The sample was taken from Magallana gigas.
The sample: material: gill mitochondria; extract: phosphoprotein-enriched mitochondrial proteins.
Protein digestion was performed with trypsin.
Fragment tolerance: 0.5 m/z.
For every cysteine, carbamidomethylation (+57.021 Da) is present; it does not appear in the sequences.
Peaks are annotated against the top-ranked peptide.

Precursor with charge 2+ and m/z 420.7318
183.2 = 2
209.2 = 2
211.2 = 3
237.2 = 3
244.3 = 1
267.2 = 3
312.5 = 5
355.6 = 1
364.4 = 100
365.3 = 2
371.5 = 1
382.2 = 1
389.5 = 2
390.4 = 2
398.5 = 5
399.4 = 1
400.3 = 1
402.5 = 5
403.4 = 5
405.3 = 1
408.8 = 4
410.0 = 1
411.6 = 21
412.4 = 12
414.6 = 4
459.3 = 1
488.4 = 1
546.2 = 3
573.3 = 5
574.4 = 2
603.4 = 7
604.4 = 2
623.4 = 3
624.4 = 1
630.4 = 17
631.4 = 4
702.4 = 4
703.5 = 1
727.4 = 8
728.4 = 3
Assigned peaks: 573.3 (y(5)) | 630.4 (y(6) +G) | 727.4 (y(7) +P) | 364.4 (y(7)^2+) | 211.2 (b(2) +LP) | 183.2 (a(2)) | 411.6 (precursor-H2O^2+) | 574.4 (y(5) iso1) | 631.4 (y(6) iso1) | 728.4 (y(7) iso1)
Putative peptide: LPGNTNPK (0.99)
Modifications: none
Chemical formula: C36H61N11O12
Monoisotopic mass: 839.4501 Da
Error: -1.3 ppm
Cleavages seen: 3 of 7